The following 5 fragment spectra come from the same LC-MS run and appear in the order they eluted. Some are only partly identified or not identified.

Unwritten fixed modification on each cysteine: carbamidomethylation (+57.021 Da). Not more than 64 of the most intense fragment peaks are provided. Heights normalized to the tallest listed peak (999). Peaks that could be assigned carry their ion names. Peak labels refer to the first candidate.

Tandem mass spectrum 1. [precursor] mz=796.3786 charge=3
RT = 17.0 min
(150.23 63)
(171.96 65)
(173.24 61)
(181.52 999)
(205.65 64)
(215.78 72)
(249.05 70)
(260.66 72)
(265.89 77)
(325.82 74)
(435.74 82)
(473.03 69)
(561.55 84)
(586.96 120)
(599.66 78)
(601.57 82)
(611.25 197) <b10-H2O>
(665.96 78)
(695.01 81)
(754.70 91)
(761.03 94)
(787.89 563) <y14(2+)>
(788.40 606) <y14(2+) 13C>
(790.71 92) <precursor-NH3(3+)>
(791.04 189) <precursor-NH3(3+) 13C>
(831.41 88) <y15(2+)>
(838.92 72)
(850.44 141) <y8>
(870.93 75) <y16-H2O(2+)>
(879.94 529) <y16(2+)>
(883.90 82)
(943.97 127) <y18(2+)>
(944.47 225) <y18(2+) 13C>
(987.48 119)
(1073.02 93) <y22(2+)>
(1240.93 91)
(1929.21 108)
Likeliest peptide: AGGGGGGSGAPSPPHQQHPYGSITGR (90%)
Elemental formula: C100H151N35O34
Precursor neutral mass: 2386.114 Da

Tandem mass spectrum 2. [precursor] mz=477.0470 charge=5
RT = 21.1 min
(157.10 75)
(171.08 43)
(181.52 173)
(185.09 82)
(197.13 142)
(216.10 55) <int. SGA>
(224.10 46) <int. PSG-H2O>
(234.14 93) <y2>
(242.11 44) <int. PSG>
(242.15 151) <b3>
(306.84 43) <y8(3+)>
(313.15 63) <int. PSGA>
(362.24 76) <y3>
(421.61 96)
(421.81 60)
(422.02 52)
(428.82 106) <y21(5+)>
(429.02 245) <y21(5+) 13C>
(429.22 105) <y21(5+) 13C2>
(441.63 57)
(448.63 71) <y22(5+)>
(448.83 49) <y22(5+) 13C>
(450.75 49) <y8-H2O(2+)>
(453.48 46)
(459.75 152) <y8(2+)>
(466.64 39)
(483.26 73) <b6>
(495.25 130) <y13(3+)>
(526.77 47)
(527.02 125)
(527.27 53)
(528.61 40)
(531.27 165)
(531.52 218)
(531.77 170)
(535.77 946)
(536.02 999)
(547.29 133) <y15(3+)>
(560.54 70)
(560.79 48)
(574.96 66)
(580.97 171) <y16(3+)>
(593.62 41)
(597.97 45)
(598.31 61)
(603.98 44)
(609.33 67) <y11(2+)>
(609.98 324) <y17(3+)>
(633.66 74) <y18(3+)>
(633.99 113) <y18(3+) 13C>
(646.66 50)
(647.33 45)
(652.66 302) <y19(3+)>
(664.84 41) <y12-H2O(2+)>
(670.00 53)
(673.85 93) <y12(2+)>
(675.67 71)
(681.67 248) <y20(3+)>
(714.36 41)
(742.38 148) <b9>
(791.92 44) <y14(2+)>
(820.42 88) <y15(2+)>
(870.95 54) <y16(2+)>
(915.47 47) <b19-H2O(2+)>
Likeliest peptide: AAVPSGASTGVHEAVELRDGDKSK (99%)
Elemental formula: C99H165N31O37
Precursor neutral mass: 2380.199 Da

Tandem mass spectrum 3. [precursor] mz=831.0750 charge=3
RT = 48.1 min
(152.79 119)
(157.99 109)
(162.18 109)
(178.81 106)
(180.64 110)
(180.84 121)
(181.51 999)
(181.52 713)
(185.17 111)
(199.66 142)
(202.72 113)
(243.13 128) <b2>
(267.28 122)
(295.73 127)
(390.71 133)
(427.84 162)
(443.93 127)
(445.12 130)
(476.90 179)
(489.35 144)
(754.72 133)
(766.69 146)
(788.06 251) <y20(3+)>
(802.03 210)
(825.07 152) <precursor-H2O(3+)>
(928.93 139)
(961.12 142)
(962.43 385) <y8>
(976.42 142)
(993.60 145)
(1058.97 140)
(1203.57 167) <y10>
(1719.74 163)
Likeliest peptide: EIEVDDKKVTMQIWDTAGQER (60%)
Precursor neutral mass: 2490.203 Da

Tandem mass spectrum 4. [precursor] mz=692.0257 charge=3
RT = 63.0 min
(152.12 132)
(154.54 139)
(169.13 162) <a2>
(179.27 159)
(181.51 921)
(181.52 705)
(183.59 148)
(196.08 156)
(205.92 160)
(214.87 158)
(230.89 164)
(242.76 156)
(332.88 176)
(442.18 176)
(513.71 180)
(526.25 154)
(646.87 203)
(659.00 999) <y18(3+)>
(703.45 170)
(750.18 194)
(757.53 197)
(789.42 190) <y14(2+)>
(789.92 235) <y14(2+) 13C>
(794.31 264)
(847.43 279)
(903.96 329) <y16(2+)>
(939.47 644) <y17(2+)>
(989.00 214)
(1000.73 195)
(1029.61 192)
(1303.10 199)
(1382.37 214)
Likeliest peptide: VPANDSEALRSPLMGLFEK (60%)
Precursor neutral mass: 2073.055 Da

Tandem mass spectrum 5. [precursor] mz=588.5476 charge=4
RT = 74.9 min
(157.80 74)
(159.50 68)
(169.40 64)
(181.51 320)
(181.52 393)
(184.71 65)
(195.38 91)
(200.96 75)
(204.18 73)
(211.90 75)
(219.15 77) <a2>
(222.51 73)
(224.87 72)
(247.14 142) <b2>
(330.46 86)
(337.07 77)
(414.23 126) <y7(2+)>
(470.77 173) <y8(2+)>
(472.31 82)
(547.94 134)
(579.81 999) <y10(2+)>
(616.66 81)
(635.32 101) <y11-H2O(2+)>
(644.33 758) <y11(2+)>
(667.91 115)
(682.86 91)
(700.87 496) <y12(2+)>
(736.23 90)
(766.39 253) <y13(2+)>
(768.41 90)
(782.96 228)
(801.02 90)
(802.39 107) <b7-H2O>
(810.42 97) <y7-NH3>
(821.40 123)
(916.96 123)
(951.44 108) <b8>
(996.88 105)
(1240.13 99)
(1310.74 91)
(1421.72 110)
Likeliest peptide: FVICATQMLESMISNPRPTR (90%)
Elemental formula: C100H167N29O30S3
Precursor neutral mass: 2350.161 Da

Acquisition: Biological source: Chlamydomonas reinhardtii. The study determines the structure of retrograde intraflagellar transport trains in Chlamydomonas cilia using cryo-electron tomography and in situ cross-linking mass spectrometry. Cilia from a temperature-sensitive dynein-2 mutant, shifted to the restrictive temperature to enrich retrograde trains, were cross-linked with DSSO during deciliation. Size-exclusion fractions of the digest were analysed by LC-MS in two independent preparations. Experimental condition: strain: CC-4422 (dhc1b-3, mt+); genotype: dhc1b-3 temperature-sensitive dynein-2 heavy chain mutant; material: cilia; treatment: 34 °C for 10 hours, in situ DSSO cross-linking; medium: Tris-acetate-phosphate (TAP); extract: DSSO cross-linked peptides, size exclusion chromatography fraction; fraction: SEC C4. Enzyme: trypsin. The peptides were measured on Orbitrap Eclipse.